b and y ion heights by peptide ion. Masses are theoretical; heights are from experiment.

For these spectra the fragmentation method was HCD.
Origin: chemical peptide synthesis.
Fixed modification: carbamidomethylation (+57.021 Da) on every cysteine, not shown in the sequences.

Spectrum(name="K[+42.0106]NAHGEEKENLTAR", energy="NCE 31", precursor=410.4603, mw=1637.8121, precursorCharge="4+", moz=np.array([960.511, 831.468, 808.358, 703.373, 679.316, 677.839, 642.321, 590.273, 574.331, 573.791, 550.273, 545.280, 533.252, 493.252, 490.243, 480.759, 468.730, 460.288, 452.229, 428.549, 416.238, 404.683, 393.851, 356.193, 355.837, 347.204, 340.162, 285.156, 275.640, 247.130, 246.156, 230.648, 175.119, 174.106]), RelativeIntensity=np.array([2, 4, 9, 23, 4, 1, 13, 4, 36, 38, 1, 2, 14, 3, 21, 8, 3, 36, 10, 34, 8, 4, 1, 9, 1, 100, 4, 12, 2, 11, 28, 2, 24, 2]), assignment=["y8", "y7", "b7", "y6", "b6", "y12 2+", "y11 2+", "b10 2+", "y5", "y10 2+", "b5", "y9 2+", "b9 2+", "b4", "y13 3+", "y8 2+", "b8 2+", "y4", "y12 3+", "y11 3+", "y7 2+", "b7 2+", "b10 3+", "b3", "b9 3+", "y3", "b6 2+", "b2", "b5 2+", "b4 2+", "y2", "y4 2+", "y1", "y3 2+"])

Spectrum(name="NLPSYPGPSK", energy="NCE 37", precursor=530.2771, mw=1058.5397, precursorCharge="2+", moz=np.array([832.420, 735.367, 648.335, 485.272, 416.714, 388.219, 331.198, 325.187, 234.145, 228.134, 147.113]), RelativeIntensity=np.array([40, 18, 18, 100, 17, 13, 16, 1, 2, 8, 3]), assignment=["y8", "y7", "y6", "y5", "y8 2+", "y4", "y3", "b3", "y2", "b2", "y1"])

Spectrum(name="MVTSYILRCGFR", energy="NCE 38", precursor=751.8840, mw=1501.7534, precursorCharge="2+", moz=np.array([1328.649, 1272.652, 1181.581, 1171.604, 964.528, 921.509, 808.427, 695.343, 686.364, 636.830, 586.306, 582.259, 542.790, 539.240, 461.258, 419.196, 404.716, 379.209, 332.164, 322.187, 231.116, 175.119]), RelativeIntensity=np.array([16, 9, 9, 7, 6, 4, 6, 9, 18, 25, 12, 5, 13, 38, 8, 6, 5, 20, 26, 8, 100, 87]), assignment=["b11", "y10", "b10", "y9", "b8", "y7", "b7", "b6", "y11 2+", "y10 2+", "y9 2+", "b5", "y8 2+", "y4", "y7 2+", "b4", "y6 2+", "y3", "b3", "y2", "b2", "y1"])

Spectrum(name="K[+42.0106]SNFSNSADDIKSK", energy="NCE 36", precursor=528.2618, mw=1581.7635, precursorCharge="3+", moz=np.array([1211.590, 1064.522, 977.490, 863.447, 807.363, 776.415, 720.331, 705.378, 663.320, 606.288, 590.351, 532.765, 519.256, 489.249, 475.324, 432.227, 404.185, 388.711, 372.188, 362.240, 353.193, 303.648, 295.679, 258.145, 238.166, 234.145, 147.113]), RelativeIntensity=np.array([2, 21, 13, 40, 8, 49, 12, 100, 2, 20, 43, 6, 79, 2, 48, 9, 17, 8, 72, 61, 10, 6, 5, 47, 5, 48, 17]), assignment=["y11", "y10", "y9", "y8", "b7", "y7", "b6", "y6", "y12 2+", "b5", "y5", "y10 2+", "b4", "y9 2+", "y4", "y8 2+", "b7 2+", "y7 2+", "b3", "y3", "y6 2+", "b5 2+", "y5 2+", "b2", "y4 2+", "y2", "y1"])

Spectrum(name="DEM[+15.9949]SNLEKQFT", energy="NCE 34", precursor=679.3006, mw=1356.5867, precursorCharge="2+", moz=np.array([1113.525, 1091.467, 966.489, 963.409, 879.457, 835.314, 765.414, 706.271, 652.330, 619.772, 593.187, 557.266, 546.237, 523.287, 483.748, 482.208, 479.144, 395.193, 392.112, 267.134, 245.077, 120.066]), RelativeIntensity=np.array([3, 35, 12, 6, 6, 15, 13, 38, 22, 2, 15, 2, 10, 44, 4, 5, 11, 14, 85, 92, 100, 86]), assignment=["y9", "b9", "y8", "b8", "y7", "b7", "y6", "b6", "y5", "b10 2+", "b5", "y9 2+", "b9 2+", "y4", "y8 2+", "b8 2+", "b4", "y3", "b3", "y2", "b2", "y1"])

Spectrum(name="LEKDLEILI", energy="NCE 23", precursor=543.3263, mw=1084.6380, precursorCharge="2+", moz=np.array([972.561, 954.551, 843.519, 841.467, 728.383, 599.340, 486.256, 477.779, 421.237, 364.695, 358.270, 245.186, 243.134, 132.102]), RelativeIntensity=np.array([2, 37, 8, 100, 19, 12, 3, 23, 17, 2, 2, 37, 7, 26]), assignment=["y8", "b8", "y7", "b7", "b6", "b5", "b4", "b8 2+", "b7 2+", "b6 2+", "y3", "y2", "b2", "y1"])

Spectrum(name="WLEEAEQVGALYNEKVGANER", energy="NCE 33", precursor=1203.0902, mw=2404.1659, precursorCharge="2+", moz=np.array([1847.925, 1776.887, 1647.845, 1519.786, 1420.718, 1363.696, 1292.659, 1179.575, 1113.521, 1016.512, 924.466, 902.469, 886.394, 824.426, 773.426, 758.336, 645.331, 629.293, 558.256, 546.263, 489.242, 429.213, 418.204, 304.162, 300.171, 175.119]), RelativeIntensity=np.array([6, 10, 18, 36, 100, 18, 24, 32, 4, 22, 4, 8, 10, 3, 18, 8, 23, 9, 14, 44, 6, 14, 7, 4, 18, 15]), assignment=["y17", "y16", "y15", "y14", "y13", "y12", "y11", "y10", "b10", "y9", "y17 2+", "y8", "b7", "y15 2+", "y7", "b6", "y6", "b5", "b4", "y5", "y4", "b3", "y3", "y2", "b2", "y1"])

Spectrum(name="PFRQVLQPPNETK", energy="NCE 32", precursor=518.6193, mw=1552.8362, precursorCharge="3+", moz=np.array([869.499, 813.410, 741.441, 728.899, 685.352, 655.365, 628.357, 588.299, 529.288, 513.285, 491.246, 483.780, 435.253, 401.230, 377.203, 371.224, 343.179, 314.682, 294.653, 265.148, 248.160, 201.118, 147.113]), RelativeIntensity=np.array([19, 2, 36, 6, 100, 2, 29, 29, 10, 5, 4, 2, 16, 4, 2, 14, 22, 27, 2, 6, 9, 1, 7]), assignment=["b7", "y7", "b6", "y12 2+", "y6", "y11 2+", "b5", "y5", "b4", "y9 2+", "y4", "b8 2+", "b7 2+", "b3", "y3", "b6 2+", "y6 2+", "b5 2+", "y5 2+", "b4 2+", "y2", "b3 2+", "y1"])

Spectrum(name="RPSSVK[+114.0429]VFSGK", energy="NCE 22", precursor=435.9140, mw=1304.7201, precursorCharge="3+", moz=np.array([779.441, 769.432, 580.315, 575.317, 551.804, 537.303, 527.294, 526.790, 508.288, 483.274, 439.758, 438.235, 434.754, 428.225, 390.224, 385.219, 341.193, 291.166, 269.155, 254.161, 204.134, 147.113]), RelativeIntensity=np.array([24, 11, 3, 8, 9, 100, 68, 5, 16, 3, 14, 82, 44, 29, 54, 71, 2, 32, 6, 10, 13, 4]), assignment=["y6", "b6", "b10 2+", "y10 2+", "b9 2+", "y5", "b5", "y9 2+", "b8 2+", "y8 2+", "y7 2+", "y4", "b7 2+", "b4", "y6 2+", "b6 2+", "b3", "y3", "y5 2+", "b2", "y2", "y1"])

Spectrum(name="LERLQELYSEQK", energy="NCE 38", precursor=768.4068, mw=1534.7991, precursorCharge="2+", moz=np.array([1389.701, 1261.642, 1132.600, 1045.568, 896.436, 882.504, 769.420, 767.393, 654.309, 647.344, 640.378, 566.803, 523.287, 512.319, 491.246, 441.756, 404.214, 399.235, 385.214, 275.171, 243.134, 147.113]), RelativeIntensity=np.array([9, 50, 20, 37, 2, 68, 100, 4, 10, 4, 23, 1, 1, 9, 20, 6, 4, 23, 11, 23, 12, 35]), assignment=["b11", "b10", "b9", "b8", "y7", "b7", "b6", "y6", "y5", "y10 2+", "b5", "b9 2+", "b8 2+", "b4", "y4", "b7 2+", "y3", "b3", "b6 2+", "y2", "b2", "y1"])

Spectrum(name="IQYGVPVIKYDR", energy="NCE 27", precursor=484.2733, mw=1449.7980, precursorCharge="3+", moz=np.array([1046.599, 890.509, 793.457, 694.388, 669.364, 605.335, 581.304, 561.303, 523.803, 495.293, 453.209, 445.758, 347.698, 242.150, 175.119]), RelativeIntensity=np.array([3, 42, 3, 10, 7, 78, 9, 1, 17, 5, 6, 100, 1, 24, 5]), assignment=["y9", "y7", "y6", "y5", "y11 2+", "y10 2+", "y4", "b5", "y9 2+", "y8 2+", "y3", "y7 2+", "y5 2+", "b2", "y1"])

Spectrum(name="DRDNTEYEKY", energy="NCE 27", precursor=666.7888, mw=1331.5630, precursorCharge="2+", moz=np.array([1151.496, 1061.442, 1023.401, 946.415, 894.359, 731.295, 609.275, 602.282, 576.252, 512.204, 501.205, 447.683, 439.219, 387.162, 366.151, 310.176, 272.135, 182.081]), RelativeIntensity=np.array([7, 2, 100, 2, 39, 41, 21, 10, 4, 2, 2, 2, 7, 4, 2, 37, 2, 7]), assignment=["b9", "y8", "b8", "y7", "b7", "b6", "y9 2+", "y4", "b9 2+", "b8 2+", "b4", "b7 2+", "y3", "b3", "b6 2+", "y2", "b2", "y1"])

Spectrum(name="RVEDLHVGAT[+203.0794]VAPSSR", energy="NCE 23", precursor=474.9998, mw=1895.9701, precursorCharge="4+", moz=np.array([750.389, 616.341, 613.330, 517.273, 500.246, 489.262, 453.743, 446.236, 425.233, 375.698, 223.622, 175.119]), RelativeIntensity=np.array([34, 25, 23, 45, 55, 45, 33, 68, 57, 100, 8, 3]), assignment=["b6", "y6", "b5", "y5", "b4", "b9 2+", "b8 2+", "y4", "b7 2+", "b6 2+", "y4 2+", "y1"])

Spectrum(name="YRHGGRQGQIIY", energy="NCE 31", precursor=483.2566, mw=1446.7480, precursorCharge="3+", moz=np.array([633.844, 577.302, 520.760, 457.231, 456.731, 320.172, 295.165, 182.081]), RelativeIntensity=np.array([31, 95, 100, 2, 4, 2, 5, 28]), assignment=["b11 2+", "b10 2+", "b9 2+", "b3", "b8 2+", "b2", "y2", "y1"])